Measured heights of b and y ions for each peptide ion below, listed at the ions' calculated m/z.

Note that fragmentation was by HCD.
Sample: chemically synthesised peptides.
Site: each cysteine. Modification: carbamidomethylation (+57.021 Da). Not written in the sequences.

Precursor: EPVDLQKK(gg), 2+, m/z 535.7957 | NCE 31
227.103=4 (b2)
261.156=31 (y1)
389.251=56 (y2)
422.748=5 (y6++)
471.274=24 (y7++)
517.309=33 (y3)
630.393=42 (y4)
745.420=100 (y5)
810.436=8 (b7)
844.489=44 (y6)

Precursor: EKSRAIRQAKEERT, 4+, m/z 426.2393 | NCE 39
120.066=31 (y1)
258.145=4 (b2)
276.167=33 (y2)
343.203=5 (b6++)
390.235=4 (b10+++)
405.209=84 (y3)
421.254=11 (b7++)
453.260=5 (y11+++)
482.271=43 (y12+++)
485.283=10 (b8++)
509.275=11 (y8++)
520.802=38 (b9++)
524.969=18 (y13+++)
528.297=7 (b13+++)
534.252=100 (y4)
565.817=5 (y9++)
584.849=5 (b10++)
601.336=15 (y10++)
649.370=5 (b11++)
662.347=13 (y5)
733.384=7 (y6)

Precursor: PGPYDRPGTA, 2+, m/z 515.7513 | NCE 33
155.081=39 (b2)
191.103=3 (y2)
252.134=2 (b3)
345.177=9 (y4)
390.188=1 (y7++)
415.198=2 (b4)
438.714=98 (y8++)
467.225=15 (y9++)
471.227=2 (b9++)
501.278=21 (y5)
530.225=5 (b5)
616.305=34 (y6)
686.326=4 (b6)
779.368=48 (y7)
876.421=51 (y8)
933.442=100 (y9)

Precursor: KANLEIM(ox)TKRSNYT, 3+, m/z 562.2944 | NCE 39
120.066=71 (y1)
200.139=100 (b2)
283.129=24 (y2)
314.182=14 (b3)
384.704=5 (y6++)
427.266=21 (b4)
435.227=12 (y7++)
508.745=7 (y8++)
556.309=62 (b5)
565.287=12 (y9++)
629.808=10 (y10++)
640.305=33 (y5)
669.393=29 (b6)
686.350=12 (y11++)
701.877=10 (b12++)
768.400=40 (y6)
869.448=69 (y7)
1016.483=19 (y8)
1129.567=12 (y9)
1258.610=10 (y10)

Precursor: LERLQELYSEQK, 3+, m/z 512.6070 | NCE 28
147.113=3 (y1)
243.134=6 (b2)
246.127=2 (y4++)
275.171=13 (y2)
320.692=10 (b5++)
327.658=11 (y5++)
384.200=4 (y6++)
385.214=26 (b6++)
399.235=7 (b3)
404.214=6 (y3)
441.756=8 (b7++)
491.246=52 (y4)
512.319=6 (b4)
523.287=1 (b8++)
640.378=19 (b5)
647.344=22 (y10++)
654.309=100 (y5)
711.865=38 (y11++)
767.393=22 (y6)
769.420=71 (b6)
882.504=23 (b7)
896.436=13 (y7)
1045.568=2 (b8)

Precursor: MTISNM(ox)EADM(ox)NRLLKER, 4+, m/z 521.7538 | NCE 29
175.119=5 (y1)
233.095=38 (b2)
464.242=5 (y11+++)
513.254=29 (y12+++)
538.306=31 (y8++)
547.254=7 (b5)
551.268=27 (y13+++)
580.279=58 (y14+++)
595.819=53 (y9++)
617.973=37 (y15+++)
631.338=90 (y10++)
651.656=16 (y16+++)
695.859=69 (y11++)
769.377=15 (y12++)
826.398=20 (y13++)
869.914=100 (y14++)

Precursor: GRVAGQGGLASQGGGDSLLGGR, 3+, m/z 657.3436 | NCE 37
175.119=27 (y1)
232.140=7 (y2)
289.162=32 (y3)
384.235=6 (b4)
402.246=25 (y4)
515.330=11 (y5)
569.315=15 (b6)
602.362=48 (y6)
626.337=10 (b7)
683.358=74 (b8)
717.389=15 (y7)
774.410=11 (y8)
796.442=40 (b9)
831.432=36 (y9)
867.480=30 (b10)
888.453=100 (y10)
954.512=9 (b11)
1016.512=20 (y11)
1082.570=9 (b12)
1103.544=20 (y12)
1139.592=6 (b13)

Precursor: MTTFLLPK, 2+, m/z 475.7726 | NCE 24
147.113=3 (y1)
233.095=35 (b2)
244.166=39 (y2)
309.205=1 (y5++)
334.143=1 (b3)
357.250=9 (y3)
359.729=4 (y6++)
410.252=3 (y7++)
470.334=10 (y4)
481.212=1 (b4)
594.296=2 (b5)
617.402=20 (y5)
707.380=1 (b6)
718.450=100 (y6)
819.497=71 (y7)

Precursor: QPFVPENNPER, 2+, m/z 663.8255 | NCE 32
175.119=9 (y1)
226.119=2 (b2)
373.187=3 (b3)
401.214=6 (y3)
428.201=15 (y7++)
477.736=2 (y8++)
515.257=2 (y4)
629.300=9 (y5)
758.343=4 (y6)
855.396=100 (y7)
954.464=7 (y8)
1101.532=19 (y9)